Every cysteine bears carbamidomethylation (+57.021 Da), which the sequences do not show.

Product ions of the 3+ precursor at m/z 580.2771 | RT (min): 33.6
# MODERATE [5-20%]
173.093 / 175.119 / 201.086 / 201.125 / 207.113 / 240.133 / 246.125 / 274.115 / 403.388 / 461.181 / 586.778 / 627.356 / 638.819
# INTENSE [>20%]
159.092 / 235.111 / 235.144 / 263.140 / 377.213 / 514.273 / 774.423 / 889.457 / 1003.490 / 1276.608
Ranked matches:
1. VYAESWNDFIHTTR, 99%
Elemental formula: C79H111N21O24
Theoretical neutral mass: 1737.8111 Da
Explained intensity: 80%
Bonds covered: 9 of 13
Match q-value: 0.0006
Precursor neutral mass: 1737.809 Da
Residues the ladder does not order: V1-Y2, A3-E4, S5-W6
Peak identities:
m/z 235.144: a2
m/z 514.273: y4
m/z 1003.490: y8
m/z 159.092: imm(W)
m/z 774.423: y6
m/z 889.457: y7
m/z 377.213: y3
m/z 263.140: b2
m/z 1276.608: y10
m/z 201.086: AE internal
m/z 175.119: y1
m/z 627.356: y5
m/z 586.778: y9-NH3++
m/z 173.093: AE-CO internal

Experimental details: Recorded for this sample: organism: Plasmodium falciparum. Digest: trypsin. Fragmentation: HCD.